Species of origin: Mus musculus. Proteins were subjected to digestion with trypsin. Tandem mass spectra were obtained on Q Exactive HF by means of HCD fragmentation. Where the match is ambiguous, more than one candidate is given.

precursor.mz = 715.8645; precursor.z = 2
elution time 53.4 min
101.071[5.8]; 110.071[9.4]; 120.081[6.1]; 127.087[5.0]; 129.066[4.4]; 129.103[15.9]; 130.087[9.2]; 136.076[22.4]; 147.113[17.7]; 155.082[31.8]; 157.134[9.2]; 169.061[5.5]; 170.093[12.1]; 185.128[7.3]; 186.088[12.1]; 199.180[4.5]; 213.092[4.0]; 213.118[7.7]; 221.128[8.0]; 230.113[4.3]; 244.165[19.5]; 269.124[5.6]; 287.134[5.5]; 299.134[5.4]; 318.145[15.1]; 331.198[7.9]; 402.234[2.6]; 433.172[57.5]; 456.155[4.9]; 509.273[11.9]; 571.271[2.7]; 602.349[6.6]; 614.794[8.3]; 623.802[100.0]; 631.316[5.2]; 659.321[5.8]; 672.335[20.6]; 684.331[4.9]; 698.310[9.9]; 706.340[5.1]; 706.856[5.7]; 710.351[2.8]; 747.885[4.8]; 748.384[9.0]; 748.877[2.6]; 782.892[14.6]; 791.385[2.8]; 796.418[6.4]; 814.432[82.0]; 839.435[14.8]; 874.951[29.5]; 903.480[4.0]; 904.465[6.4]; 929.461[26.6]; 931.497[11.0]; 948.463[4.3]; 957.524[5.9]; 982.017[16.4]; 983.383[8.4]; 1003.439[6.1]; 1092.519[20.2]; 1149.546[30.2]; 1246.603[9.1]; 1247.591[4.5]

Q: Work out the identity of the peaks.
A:
int. PG-CO: 127.087
y1-H2O: 129.103
y1-NH3: 130.087
imm. Y: 136.076
y1: 147.113
int. PG: 155.082
a2: 157.134
b2: 185.128
y2: 244.165
int. PGY: 318.145
y3: 331.198
y4: 402.234
int. PGYD: 433.172
int. PDTVAS: 571.271
y6: 602.349
y12-H2O²⁺: 614.794
y12²⁺: 623.802
y13²⁺: 659.321
p-H2O²⁺: 706.856
y8-H2O: 796.418
y8: 814.432
y9: 929.461
y10: 1092.519
y11: 1149.546
y12: 1246.603

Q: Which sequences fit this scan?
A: LAPGYDPDTVASPK [very high]

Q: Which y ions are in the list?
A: y1, y2, y3, y4, y6, y8, y9, y10, y11, y12 and y13.

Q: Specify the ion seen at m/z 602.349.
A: The peak at m/z 602.349 is assigned to y6, which represents the last 6 residues (TVASPK), charge 1+.

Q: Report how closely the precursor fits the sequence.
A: Theoretical m/z 715.8617; mass error +3.9 ppm.